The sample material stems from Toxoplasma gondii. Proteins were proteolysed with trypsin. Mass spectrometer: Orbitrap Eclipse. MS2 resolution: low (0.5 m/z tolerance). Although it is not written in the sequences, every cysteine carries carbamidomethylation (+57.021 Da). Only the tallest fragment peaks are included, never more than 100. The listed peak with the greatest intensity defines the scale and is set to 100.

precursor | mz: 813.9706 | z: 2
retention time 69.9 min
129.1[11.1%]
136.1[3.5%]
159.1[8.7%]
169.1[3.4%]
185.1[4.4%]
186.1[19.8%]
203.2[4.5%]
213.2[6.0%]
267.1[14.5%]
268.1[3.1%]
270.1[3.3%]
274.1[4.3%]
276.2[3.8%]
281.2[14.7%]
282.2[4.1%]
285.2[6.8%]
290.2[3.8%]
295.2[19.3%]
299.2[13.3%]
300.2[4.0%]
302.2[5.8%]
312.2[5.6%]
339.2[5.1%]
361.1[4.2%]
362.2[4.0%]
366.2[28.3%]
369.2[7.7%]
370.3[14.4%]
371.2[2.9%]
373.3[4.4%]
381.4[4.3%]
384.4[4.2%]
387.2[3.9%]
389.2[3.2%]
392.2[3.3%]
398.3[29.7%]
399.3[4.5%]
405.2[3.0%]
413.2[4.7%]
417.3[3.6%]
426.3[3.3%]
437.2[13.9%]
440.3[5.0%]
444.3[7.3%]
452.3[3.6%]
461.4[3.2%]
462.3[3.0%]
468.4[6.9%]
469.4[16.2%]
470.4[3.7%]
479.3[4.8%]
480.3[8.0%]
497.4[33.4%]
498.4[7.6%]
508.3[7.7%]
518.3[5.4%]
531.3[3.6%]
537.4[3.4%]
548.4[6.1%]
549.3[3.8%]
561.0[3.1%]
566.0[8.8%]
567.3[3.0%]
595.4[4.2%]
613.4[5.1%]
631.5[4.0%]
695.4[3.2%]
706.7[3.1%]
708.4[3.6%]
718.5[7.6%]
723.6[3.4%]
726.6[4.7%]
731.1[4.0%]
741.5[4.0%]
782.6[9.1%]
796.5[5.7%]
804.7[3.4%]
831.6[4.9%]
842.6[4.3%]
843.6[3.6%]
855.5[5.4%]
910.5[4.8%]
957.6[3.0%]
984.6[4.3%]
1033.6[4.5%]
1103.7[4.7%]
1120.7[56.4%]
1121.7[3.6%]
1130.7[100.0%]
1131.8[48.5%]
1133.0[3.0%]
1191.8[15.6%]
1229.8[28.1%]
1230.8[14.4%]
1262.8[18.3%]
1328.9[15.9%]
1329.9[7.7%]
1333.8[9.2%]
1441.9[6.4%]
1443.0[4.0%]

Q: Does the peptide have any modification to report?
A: No, none.

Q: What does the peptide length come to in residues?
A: It contains 15 residues.

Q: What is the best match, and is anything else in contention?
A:
1. GKLVVPSDISLLEEK (prob. 99%)

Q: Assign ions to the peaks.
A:
* 276.2 = y2+
* 405.2 = y3+
* 518.3 = y4+
* 631.5 = y5+
* 718.5 = y6+
* 831.6 = y7+
* 1033.6 = y9+
* 1130.7 = y10+
* 566.0 = y10++
* 1229.8 = y11+
* 1328.9 = y12+
* 1441.9 = y13+
* 186.1 = b2+
* 299.2 = b3+
* 398.3 = b4+
* 497.4 = b5+
* 796.5 = b8+
* 129.1 = y1-H2O+
* 613.4 = y5-H2O+
* 169.1 = b2-NH3+
* 281.2 = b3-H2O+
* 381.4 = b4-NH3+
* 479.3 = b5-H2O+
* 480.3 = b5-NH3+
* 1333.8 = b13-H2O+
* 370.3 = a4+
* 469.4 = a5+
* 399.3 = b4+ M+1
* 498.4 = b5+ M+1
* 1131.8 = y10+ M+1
* 1230.8 = y11+ M+1
* 1329.9 = y12+ M+1
* 1443.0 = y13+ M+1

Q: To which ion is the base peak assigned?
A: Peak at m/z 1130.7, assigned y10+: the last 10 residues (PSDISLLEEK), charge 1+.

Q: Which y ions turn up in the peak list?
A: y2, y3, y4, y5, y6, y7, y9, y10, y11, y12 and y13.

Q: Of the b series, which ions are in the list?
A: b2, b3, b4, b5 and b8.

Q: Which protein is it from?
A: Integral membrane protein, DUF56 family protein, putative (TGME49_315930, A0A125YV30), residues 2 to 16.